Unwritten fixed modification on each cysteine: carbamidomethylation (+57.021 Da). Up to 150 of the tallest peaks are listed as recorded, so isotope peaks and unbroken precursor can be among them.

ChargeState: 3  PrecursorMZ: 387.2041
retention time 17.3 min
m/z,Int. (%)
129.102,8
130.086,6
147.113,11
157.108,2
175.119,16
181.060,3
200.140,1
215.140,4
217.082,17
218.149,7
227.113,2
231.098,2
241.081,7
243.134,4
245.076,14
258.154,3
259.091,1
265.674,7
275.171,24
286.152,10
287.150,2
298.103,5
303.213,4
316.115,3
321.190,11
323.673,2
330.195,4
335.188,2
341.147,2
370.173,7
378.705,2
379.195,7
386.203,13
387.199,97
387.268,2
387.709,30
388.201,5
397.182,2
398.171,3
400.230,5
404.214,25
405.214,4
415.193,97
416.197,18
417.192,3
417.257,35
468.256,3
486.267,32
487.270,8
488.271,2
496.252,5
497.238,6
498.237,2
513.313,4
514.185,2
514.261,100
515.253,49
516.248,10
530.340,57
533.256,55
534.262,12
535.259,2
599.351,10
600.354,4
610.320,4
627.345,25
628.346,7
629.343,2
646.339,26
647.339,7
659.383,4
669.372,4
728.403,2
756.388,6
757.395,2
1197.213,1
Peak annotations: 147.113 -> y1; 218.149 -> y2; 275.171 -> y3; 404.214 -> y4; 533.256 -> y5; 646.339 -> y6; 323.673 -> y6^2; 286.152 -> b2; 415.193 -> b3; 514.261 -> b4; 627.345 -> b5; 756.388 -> b6; 129.102 -> y1-H2O; 130.086 -> y1-NH3; 200.140 -> y2-H2O; 386.203 -> y4-H2O; 397.182 -> b3-H2O; 496.252 -> b4-H2O; 497.238 -> b4-NH3; 610.320 -> b5-NH3; 258.154 -> a2; 486.267 -> a4; 599.351 -> a5; 215.140 -> LE-CO internal; 231.098 -> EE-CO internal; 241.081 -> EE-H2O internal; 243.134 -> LE internal; 259.091 -> EE internal; 298.103 -> EEG-H2O internal; 316.115 -> EEG internal; 405.214 -> y4 isotope; 416.197 -> b3 isotope; 487.270 -> a4 isotope; 488.271 -> a4 2nd isotope; 498.237 -> b4-NH3 isotope; 534.262 -> y5 isotope; 600.354 -> a5 isotope; 628.346 -> b5 isotope; 629.343 -> b5 2nd isotope; 647.339 -> y6 isotope; 757.395 -> b6 isotope
Top candidate: REEVLEEGAK
Posterior probability: 99%
Also possible: none in contention
Theoretical neutral mass: 1158.5881 Da
Intensity explained: 58%
Backbone bonds with an ion: 8 of 9
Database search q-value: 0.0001
Residues the ladder does not order: R1-E2

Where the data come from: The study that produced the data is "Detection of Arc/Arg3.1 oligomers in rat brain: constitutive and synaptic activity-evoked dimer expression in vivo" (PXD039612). The material is from Rattus norvegicus. Enzyme used for proteolysis: trypsin. Instrument: Orbitrap Exploris 480; fragmentation: HCD.